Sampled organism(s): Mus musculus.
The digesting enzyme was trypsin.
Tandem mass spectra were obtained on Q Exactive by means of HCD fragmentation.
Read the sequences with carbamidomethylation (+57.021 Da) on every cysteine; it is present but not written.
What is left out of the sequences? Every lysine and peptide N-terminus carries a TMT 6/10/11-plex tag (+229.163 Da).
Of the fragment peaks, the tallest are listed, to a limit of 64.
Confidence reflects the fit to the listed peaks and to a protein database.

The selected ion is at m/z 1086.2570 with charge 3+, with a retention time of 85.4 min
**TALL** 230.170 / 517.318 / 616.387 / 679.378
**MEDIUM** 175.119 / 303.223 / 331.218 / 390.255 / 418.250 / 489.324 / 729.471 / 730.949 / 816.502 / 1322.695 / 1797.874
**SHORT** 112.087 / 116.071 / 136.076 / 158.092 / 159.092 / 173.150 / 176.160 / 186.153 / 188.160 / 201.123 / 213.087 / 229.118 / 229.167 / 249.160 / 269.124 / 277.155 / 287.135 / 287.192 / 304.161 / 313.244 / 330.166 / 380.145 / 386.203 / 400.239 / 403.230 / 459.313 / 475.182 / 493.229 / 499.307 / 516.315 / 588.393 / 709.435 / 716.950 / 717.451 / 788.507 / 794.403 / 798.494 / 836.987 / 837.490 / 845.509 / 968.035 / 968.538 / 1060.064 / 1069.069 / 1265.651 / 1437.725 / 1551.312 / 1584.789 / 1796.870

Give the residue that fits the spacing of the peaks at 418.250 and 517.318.
The gap comes to 99.068. The residue that fits is valine (V), residue mass 99.068.

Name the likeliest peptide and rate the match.
TSVVLSWTKPDFDGGSIITDYLVER (confidence 99%)

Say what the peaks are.
* 112.087 = immonium R-NH3
* 136.076 = immonium Y
* 158.092 = y1-NH3
* 159.092 = immonium W
* 175.119 = y1
* 201.123 = int(LS)
* 213.087 = int(PD)
* 229.118 = int(VE)
* 230.170 = cleaved tag
* 249.160 = int(YL-CO)
* 277.155 = int(YL)
* 287.135 = y2-NH3
* 303.223 = a1
* 304.161 = y2
* 330.166 = int(ITD)
* 331.218 = b1
* 380.145 = int(TDY)
* 386.203 = y3-NH3
* 390.255 = a2
* 400.239 = b2-H2O
* 403.230 = y3
* 418.250 = b2
* 459.313 = int(TK)
* 475.182 = int(PDFD)
* 489.324 = a3
* 493.229 = int(ITDY)
* 499.307 = b3-H2O
* 516.315 = y4
* 517.318 = b3
* 588.393 = a4
* 616.387 = b4
* 679.378 = y5
* 729.471 = b5
* 730.949 = b9 2+
* 788.507 = a6
* 794.403 = y6
* 798.494 = b6-H2O
* 816.502 = b6
* 836.987 = b11 2+
* 837.490 = b11 2+ isotope
* 968.035 = b13 2+
* 968.538 = b13 2+ isotope
* 1060.064 = b16-NH3 2+
* 1322.695 = y12
* 1437.725 = y13
* 1584.789 = y14
* 1796.870 = y16